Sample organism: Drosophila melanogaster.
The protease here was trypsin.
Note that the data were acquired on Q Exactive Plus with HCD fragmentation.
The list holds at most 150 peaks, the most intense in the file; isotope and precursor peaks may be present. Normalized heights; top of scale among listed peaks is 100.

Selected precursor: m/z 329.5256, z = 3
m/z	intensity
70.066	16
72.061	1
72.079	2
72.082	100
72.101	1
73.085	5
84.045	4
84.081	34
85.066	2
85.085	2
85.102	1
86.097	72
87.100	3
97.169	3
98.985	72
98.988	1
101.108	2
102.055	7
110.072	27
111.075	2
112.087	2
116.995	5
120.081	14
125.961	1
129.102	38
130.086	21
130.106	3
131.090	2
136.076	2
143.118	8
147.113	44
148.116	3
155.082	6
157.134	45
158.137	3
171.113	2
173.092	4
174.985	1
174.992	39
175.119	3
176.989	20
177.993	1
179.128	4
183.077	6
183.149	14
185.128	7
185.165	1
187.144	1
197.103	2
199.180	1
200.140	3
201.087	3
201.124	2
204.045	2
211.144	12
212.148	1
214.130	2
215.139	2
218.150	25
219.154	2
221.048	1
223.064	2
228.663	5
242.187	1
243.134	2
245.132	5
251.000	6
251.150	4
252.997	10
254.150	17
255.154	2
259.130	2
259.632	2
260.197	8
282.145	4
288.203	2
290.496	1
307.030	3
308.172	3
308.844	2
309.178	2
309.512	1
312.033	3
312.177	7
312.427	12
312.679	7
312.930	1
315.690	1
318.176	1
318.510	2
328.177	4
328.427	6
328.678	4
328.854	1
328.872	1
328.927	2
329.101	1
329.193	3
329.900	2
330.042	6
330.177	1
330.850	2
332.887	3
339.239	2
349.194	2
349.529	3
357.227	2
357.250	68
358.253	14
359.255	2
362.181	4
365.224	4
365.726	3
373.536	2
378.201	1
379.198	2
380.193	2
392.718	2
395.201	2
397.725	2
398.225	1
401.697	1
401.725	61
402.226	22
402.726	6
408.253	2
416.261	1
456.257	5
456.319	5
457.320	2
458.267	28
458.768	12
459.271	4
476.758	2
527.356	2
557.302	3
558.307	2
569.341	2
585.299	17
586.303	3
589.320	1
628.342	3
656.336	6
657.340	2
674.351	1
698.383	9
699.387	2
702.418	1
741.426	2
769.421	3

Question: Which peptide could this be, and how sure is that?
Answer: ALGRLEEAK
Confidence: 90%
Other contenders: n/a

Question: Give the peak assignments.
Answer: imm E-H2O at 84.045, imm K-NH3 at 84.081, imm K-NH3 13C at 85.085, imm L/I at 86.097, imm L/I 13C at 87.100, imm K at 101.108, imm E at 102.055, imm R-NH3 at 112.087, y1-H2O at 129.102, y1-NH3 at 130.086, y1-H2O 13C at 130.106, y1-NH3 13C at 131.090, y1 at 147.113, y1 13C at 148.116, a2 at 157.134, a2 13C at 158.137, b2 at 185.128, y2-H2O at 200.140, y2-NH3 at 201.124, y2 at 218.150, y2 13C at 219.154, b6-NH3++ at 312.177, y7-H2O++ at 392.718, y7++ at 401.725, y7++ 13C at 402.226, y7++ 13C2 at 402.726, int GRLE at 456.257, y8++ at 458.267, y8++ 13C at 458.768, y8++ 13C2 at 459.271, y5 at 589.320, a7 at 741.426, b7 at 769.421